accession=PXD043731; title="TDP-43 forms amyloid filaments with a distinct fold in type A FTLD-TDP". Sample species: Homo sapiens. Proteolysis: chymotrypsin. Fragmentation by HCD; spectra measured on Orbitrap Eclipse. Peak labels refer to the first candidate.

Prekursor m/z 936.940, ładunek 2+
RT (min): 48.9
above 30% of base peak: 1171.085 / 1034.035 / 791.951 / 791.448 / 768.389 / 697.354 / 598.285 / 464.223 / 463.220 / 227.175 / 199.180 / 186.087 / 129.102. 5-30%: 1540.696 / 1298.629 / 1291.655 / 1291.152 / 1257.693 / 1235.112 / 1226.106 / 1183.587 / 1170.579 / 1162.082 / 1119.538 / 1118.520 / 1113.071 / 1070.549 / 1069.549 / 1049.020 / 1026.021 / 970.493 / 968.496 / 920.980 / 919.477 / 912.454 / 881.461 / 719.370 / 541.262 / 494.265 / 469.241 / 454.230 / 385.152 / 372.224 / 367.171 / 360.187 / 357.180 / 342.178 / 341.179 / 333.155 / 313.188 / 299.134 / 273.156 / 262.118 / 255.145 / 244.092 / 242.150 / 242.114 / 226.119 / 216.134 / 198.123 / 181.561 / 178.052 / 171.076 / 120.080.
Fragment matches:
598.285  y6
697.354  y7
186.087  b2
768.389  y8
120.080  Imm-F
1070.549  y11 isotope
454.230  y4
1069.549  y11
1183.587  y12
1298.629  y13
968.496  y10
541.262  y5
1540.696  y15
881.461  y9
333.155  b3
360.187  internal GSKS
273.156  internal GSK
372.224  internal VGSK
255.145  internal GSK-18
Candidate peptides:
  ANFNQDNTSLAVGSKSGY, almost certain
PTMs: none
Formula: C79H121N23O30
Theoretical neutral mass: 1871.8650 Da
Cleavages seen: 12 of 17
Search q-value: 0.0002
From protein: Isoform 2 of WD repeat domain phosphoinositide-interacting protein 2 (WIPI2, Q9Y4P8-2)
Position in protein: 18-35
Taxon: Homo sapiens
Observed mass: 1871.865 Da